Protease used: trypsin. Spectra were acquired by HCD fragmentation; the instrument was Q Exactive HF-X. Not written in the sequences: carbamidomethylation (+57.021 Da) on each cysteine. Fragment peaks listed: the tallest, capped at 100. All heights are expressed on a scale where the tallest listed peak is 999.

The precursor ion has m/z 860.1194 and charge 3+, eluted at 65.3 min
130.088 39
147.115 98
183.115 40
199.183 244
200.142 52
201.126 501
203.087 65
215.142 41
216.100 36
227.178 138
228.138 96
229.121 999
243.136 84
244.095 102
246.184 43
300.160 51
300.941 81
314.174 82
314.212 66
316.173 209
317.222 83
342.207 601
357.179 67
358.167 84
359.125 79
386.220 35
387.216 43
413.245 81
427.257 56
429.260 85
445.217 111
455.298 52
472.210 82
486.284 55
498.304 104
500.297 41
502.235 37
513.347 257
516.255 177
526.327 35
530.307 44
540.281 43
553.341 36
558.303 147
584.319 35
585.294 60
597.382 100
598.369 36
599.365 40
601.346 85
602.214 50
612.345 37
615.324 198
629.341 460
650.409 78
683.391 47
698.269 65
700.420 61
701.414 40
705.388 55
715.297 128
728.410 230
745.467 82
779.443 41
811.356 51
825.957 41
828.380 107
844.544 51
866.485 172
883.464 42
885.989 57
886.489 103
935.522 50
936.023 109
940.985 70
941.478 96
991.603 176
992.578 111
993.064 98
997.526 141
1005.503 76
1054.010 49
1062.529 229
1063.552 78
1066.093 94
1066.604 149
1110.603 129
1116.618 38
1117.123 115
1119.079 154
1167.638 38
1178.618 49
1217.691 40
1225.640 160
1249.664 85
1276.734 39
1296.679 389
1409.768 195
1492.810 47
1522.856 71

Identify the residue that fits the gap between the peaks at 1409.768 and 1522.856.
Subtraction gives 113.088, which matches the residue mass of leucine or isoleucine (L/I) (113.084).

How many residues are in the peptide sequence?
It contains 23 residues.

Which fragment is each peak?
  147.115 y1
  246.184 y2
  317.222 y3
  513.347 y5
  650.409 y6
  779.443 y7
  866.485 y8
  997.526 y9
  1110.603 y10
  1225.640 y11
  1296.679 y12
  1409.768 y13
  705.388 y13 2+
  1522.856 y14
  825.957 y15 2+
  883.464 y16 2+
  940.985 y17 2+
  1005.503 y18 2+
  1062.529 y19 2+
  1119.079 y20 2+
  229.121 b2
  342.207 b3
  455.298 b4
  130.088 y1-NH3
  1054.010 y19-NH3 2+
  201.126 a2
  314.212 a3
  199.183 int. LI-CO
  200.142 int. IN-CO
  216.100 int. NE-CO
  227.178 int. LI
  228.138 int. IN
  244.095 int. NE
  300.160 int. IAD
  357.179 int. INE
  359.125 int. NED
  413.245 int. LIAD
  472.210 int. INED
  941.478 y17 2+ 13C

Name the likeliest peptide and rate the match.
{"DLIINEDDQLIADLMSEHPVAVK": "99%"}

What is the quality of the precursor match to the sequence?
Calc. m/z 860.1071, error +14.2 ppm.

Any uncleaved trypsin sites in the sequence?
None.

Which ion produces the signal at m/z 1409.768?
The peak at m/z 1409.768 is the ion y13, which here means the last 13 residues (IADLMSEHPVAVK), charge 1+.

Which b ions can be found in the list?
b2, b3 and b4.